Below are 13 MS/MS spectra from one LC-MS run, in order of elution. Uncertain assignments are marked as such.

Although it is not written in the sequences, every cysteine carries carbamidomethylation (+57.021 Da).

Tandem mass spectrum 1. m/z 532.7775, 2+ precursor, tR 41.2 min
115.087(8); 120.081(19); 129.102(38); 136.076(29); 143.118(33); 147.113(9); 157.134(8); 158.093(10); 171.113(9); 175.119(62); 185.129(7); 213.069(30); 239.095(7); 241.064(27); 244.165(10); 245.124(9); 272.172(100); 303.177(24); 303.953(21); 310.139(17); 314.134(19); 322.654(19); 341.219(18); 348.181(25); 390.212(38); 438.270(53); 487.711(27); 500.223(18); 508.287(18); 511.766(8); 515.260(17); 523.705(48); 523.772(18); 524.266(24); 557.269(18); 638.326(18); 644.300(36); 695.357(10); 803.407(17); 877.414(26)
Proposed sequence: GLDRDFVSR
Assignment confidence: 99%
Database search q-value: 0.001
Ion assignments: Imm-F (120.081); a2 (143.118); y1-17 (158.093); b2 (171.113); y1 (175.119); y2-17 (245.124); y6(2+) (390.212); y4 (508.287); precursor-18(2+) (523.772); precursor-17(2+) (524.266); b5 (557.269); b7 (803.407); y7-17 (877.414)

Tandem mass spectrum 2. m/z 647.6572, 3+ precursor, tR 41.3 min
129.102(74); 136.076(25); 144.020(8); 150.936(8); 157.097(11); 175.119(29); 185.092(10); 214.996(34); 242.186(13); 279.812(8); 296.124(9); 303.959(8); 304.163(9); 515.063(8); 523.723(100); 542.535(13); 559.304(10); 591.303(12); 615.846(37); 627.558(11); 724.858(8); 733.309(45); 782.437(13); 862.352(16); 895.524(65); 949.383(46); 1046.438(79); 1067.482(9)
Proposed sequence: KKPEIEGLPSEGDQEER
Assignment confidence: 99%
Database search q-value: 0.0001
Ion assignments: b2(2+) (129.102); internal PS-28 (157.097); y1 (175.119); internal PS (185.092); y2 (304.163); y9(2+) (523.723); y6 (733.309); b7 (782.437); y7 (862.352); b8 (895.524); y8 (949.383); y9 (1046.438)

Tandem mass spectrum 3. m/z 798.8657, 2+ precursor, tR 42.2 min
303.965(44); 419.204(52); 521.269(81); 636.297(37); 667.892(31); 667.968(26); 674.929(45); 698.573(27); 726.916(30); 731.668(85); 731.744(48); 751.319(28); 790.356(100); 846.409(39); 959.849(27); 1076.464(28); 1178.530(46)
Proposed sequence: RFDAAGLDDDSTGTR
Assignment confidence: 90%
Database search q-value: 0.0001
Ion assignments: b3 (419.204); y5 (521.269); y6 (636.297); y7 (751.319); precursor-17(2+) (790.356); b8 (846.409); b10 (1076.464); y12 (1178.530)

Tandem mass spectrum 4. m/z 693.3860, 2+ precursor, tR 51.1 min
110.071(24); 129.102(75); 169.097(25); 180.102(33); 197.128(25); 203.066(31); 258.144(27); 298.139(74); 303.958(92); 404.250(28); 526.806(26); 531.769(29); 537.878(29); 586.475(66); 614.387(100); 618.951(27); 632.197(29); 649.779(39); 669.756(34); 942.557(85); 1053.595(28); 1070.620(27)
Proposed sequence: DSLQSLQPLKEK
Assignment confidence: 90%
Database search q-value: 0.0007
Ion assignments: y1-18 (129.102); b2 (203.066); y2-18 (258.144); b3-18 (298.139); y3 (404.250); y9-18(2+) (526.806); y5 (614.387); y8 (942.557); y9-17 (1053.595); y9 (1070.620)

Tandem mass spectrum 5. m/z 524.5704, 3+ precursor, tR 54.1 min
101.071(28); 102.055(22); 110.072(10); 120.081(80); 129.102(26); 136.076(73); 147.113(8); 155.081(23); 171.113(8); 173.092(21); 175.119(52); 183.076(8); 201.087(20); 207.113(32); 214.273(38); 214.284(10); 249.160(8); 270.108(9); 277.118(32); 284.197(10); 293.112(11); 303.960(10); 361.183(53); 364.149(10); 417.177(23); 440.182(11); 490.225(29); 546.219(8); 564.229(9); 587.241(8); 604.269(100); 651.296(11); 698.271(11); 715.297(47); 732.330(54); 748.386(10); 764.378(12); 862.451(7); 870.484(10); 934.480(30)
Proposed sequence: EASFEYLQNEGER
Assignment confidence: 99%
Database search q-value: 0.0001
Ion assignments: Imm-Q (101.071); a1 (102.055); Imm-F (120.081); Imm-Y (136.076); a2 (173.092); y1 (175.119); b2-18 (183.076); b2 (201.087); b3-18 (270.108); internal FE (277.118); internal EY (293.112); y3 (361.183); internal SFE (364.149); b4-18 (417.177); internal FEY (440.182); y4 (490.225); b5-18 (546.219); b5 (564.229); y5-17 (587.241); y5 (604.269); y6-17 (715.297); y6 (732.330)

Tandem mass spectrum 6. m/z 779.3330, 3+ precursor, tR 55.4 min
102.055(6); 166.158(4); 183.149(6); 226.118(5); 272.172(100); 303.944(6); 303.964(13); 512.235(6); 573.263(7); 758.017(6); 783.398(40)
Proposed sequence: GSVSDCSDGTSELEEPLGEDPR
Assignment confidence: 60%
Ion assignments: Imm-E (102.055); b3-18 (226.118); y2 (272.172); y9-18(2+) (512.235); y5 (573.263); y7 (783.398)

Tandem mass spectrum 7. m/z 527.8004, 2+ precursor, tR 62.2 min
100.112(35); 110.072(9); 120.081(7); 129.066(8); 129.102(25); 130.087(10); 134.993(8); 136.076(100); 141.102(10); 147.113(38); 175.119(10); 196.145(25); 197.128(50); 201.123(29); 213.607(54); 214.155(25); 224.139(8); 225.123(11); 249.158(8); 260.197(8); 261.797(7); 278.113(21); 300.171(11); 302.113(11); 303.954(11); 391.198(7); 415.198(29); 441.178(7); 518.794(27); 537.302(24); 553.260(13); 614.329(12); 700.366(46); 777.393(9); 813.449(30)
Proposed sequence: QILYNYLK
Assignment confidence: 99%
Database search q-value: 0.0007
Ion assignments: y1-18 (129.102); y1-17 (130.087); Imm-Y (136.076); y1 (147.113); a2 (214.155); b2-18 (224.139); b2-17 (225.123); y2 (260.197); internal YN (278.113); internal LYN (391.198); internal YNY (441.178); precursor-18(2+) (518.794); y4 (537.302); b5-18 (614.329); y5 (700.366); b6-18 (777.393); y6 (813.449)

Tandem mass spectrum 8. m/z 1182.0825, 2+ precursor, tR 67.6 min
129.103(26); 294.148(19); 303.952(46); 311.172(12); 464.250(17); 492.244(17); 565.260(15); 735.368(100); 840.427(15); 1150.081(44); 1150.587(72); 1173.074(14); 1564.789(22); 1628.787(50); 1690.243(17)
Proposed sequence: AVTGYKDPYTGEQISLFQAM[+15.9949]K
Assignment confidence: 60%
Ion assignments: y1-18 (129.103); y2 (294.148); b4-18 (311.172); a5 (464.250); b5 (492.244); b7 (735.368); y7 (840.427); precursor-64(2+) (1150.081); precursor-64(2+) iso1 (1150.587); precursor-18(2+) (1173.074); y14-64 (1564.789); y14 (1628.787)

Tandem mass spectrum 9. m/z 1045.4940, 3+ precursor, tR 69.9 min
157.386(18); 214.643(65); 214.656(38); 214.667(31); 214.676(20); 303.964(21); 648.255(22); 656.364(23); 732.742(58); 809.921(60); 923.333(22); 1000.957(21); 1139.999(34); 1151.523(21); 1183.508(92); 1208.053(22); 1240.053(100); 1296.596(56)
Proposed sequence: LSDGGLLLSYDGSSYTTYM[+15.9949]KEEVDRYR
Assignment confidence: 60%
Ion assignments: b7 (656.364); y16(2+) (1000.957); y18(2+) (1139.999); y19(2+) (1183.508); y20-64(2+) (1208.053); y20(2+) (1240.053); y21(2+) (1296.596)

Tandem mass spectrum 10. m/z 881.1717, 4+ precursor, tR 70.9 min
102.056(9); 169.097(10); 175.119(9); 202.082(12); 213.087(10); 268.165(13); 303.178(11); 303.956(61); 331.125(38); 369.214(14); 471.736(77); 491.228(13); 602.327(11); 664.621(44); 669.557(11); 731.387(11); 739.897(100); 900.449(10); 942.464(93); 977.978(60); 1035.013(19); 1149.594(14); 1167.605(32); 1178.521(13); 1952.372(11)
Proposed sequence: GPSPLVTM[+15.9949]TPAVPAVTPVDEESSDGEPDQEAVQR
Assignment confidence: 60%
Ion assignments: Imm-E (102.056); y1 (175.119); internal PAV (268.165); y2 (303.178); internal TPAV (369.214); y8(2+) (471.736); y5 (602.327); b9 (900.449); y8 (942.464); b12-18 (1149.594); b12 (1167.605)

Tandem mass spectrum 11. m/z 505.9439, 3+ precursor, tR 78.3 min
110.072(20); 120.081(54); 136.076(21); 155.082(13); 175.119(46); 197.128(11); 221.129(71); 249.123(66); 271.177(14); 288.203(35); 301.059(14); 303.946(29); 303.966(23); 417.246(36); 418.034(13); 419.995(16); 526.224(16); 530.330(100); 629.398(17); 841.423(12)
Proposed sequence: TFLPGAGNEVLELR
Assignment confidence: 90%
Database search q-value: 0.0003
Ion assignments: Imm-F (120.081); internal PG (155.082); y1 (175.119); a2 (221.129); b2 (249.123); y2-17 (271.177); y2 (288.203); y3 (417.246); internal PGAGNE (526.224); y4 (530.330); y5 (629.398)

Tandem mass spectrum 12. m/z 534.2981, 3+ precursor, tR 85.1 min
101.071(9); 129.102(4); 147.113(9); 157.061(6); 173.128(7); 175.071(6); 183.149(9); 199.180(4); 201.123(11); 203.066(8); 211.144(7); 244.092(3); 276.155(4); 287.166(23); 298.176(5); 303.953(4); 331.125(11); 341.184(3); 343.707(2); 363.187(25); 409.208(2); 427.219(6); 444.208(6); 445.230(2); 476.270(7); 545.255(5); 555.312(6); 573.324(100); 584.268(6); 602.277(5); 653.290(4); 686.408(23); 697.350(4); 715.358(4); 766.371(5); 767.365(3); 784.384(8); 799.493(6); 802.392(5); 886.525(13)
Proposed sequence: SDQLTGLSLLPLSEK
Assignment confidence: 99%
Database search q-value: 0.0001
Ion assignments: Imm-Q (101.071); y1-18 (129.102); y1 (147.113); internal LS-28 (173.128); a2 (175.071); internal LP-28 (183.149); internal LS (201.123); b2 (203.066); internal LP (211.144); internal DQ (244.092); y2 (276.155); y5(2+) (287.166); internal PLS (298.176); b3 (331.125); y6(2+) (343.707); y3 (363.187); internal PLSE (427.219); b4 (444.208); y4 (476.270); b5 (545.255); y5-18 (555.312); y5 (573.324); b6-18 (584.268); b6 (602.277); y6 (686.408); b7-18 (697.350); b7 (715.358); b8-18 (784.384); y7 (799.493); b8 (802.392); y8 (886.525)

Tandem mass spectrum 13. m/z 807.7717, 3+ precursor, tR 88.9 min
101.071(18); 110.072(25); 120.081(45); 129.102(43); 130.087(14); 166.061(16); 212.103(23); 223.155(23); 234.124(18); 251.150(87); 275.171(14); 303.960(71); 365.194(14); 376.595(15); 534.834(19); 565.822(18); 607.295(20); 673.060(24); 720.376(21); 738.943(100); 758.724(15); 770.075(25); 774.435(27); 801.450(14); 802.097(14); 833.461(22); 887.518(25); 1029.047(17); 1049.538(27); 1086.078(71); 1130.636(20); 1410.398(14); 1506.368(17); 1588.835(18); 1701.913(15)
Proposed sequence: LHNNQLISELEGSVIKLEEQK
Assignment confidence: 99%
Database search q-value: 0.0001
Ion assignments: Imm-Q (101.071); Imm-H (110.072); y1-18 (129.102); y1-17 (130.087); a2 (223.155); b2 (251.150); y2 (275.171); b3 (365.194); y10(2+) (565.822); b5 (607.295); b6 (720.376); y20(3+) (770.075); y6 (774.435); precursor-17(3+) (802.097); b7 (833.461); y7 (887.518); y18(2+) (1029.047); b9 (1049.538); y19(2+) (1086.078); y10 (1130.636); y14 (1588.835); y15 (1701.913)

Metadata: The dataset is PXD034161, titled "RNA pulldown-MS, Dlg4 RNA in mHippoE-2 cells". Sample origin: Mus musculus. Recorded for this sample: strain: mHippoE-2; material: hippocampal cell line lysate; extract: RNA pulldown, streptavidin-agarose, biotin elution. The protease used was trypsin. Instrument: Q Exactive HF.